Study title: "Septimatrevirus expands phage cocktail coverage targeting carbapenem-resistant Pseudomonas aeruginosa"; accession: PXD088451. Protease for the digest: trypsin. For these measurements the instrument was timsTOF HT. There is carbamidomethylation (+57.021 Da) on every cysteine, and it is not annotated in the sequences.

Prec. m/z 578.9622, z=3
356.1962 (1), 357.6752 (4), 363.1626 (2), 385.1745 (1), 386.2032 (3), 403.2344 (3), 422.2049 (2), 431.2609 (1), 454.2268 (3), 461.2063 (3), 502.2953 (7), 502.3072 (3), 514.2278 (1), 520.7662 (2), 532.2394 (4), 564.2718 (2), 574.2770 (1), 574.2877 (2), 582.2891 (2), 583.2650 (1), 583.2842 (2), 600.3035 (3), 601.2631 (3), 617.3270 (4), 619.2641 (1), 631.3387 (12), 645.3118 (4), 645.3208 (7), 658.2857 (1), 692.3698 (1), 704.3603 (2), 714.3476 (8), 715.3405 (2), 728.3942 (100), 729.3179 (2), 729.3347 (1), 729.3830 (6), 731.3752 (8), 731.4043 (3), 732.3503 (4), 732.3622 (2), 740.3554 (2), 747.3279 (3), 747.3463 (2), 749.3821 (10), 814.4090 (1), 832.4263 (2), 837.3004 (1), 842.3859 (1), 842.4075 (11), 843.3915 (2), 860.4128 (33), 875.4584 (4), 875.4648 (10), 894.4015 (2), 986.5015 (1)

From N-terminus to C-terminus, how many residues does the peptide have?
15 residues.

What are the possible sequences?
LPTFDASQFPEVQQK
Assignment confidence: 0.99

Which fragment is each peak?
403.2344 (y3), 502.2953 (y4), 631.3387 (y5), 728.3942 (y6), 875.4648 (y7), 574.2877 (b5), 645.3208 (b6), 732.3622 (b7), 860.4128 (b8), 386.2032 (y3-NH3), 986.5015 (y8-NH3), 714.3476 (b7-H2O), 842.4075 (b8-H2O), 843.3915 (b8-NH3), 617.3270 (a6), 704.3603 (a7), 832.4263 (a8), 356.1962 (int(VQQ)), 454.2268 (int(PEVQ)), 461.2063 (int(PTFD)), 532.2394 (int(PTFDA)), 582.2891 (int(PEVQQ))

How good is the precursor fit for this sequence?
The expected m/z is 578.9614, making the error +1.3 ppm.

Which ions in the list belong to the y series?
y3, y4, y5, y6 and y7.

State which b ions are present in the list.
b5, b6, b7 and b8.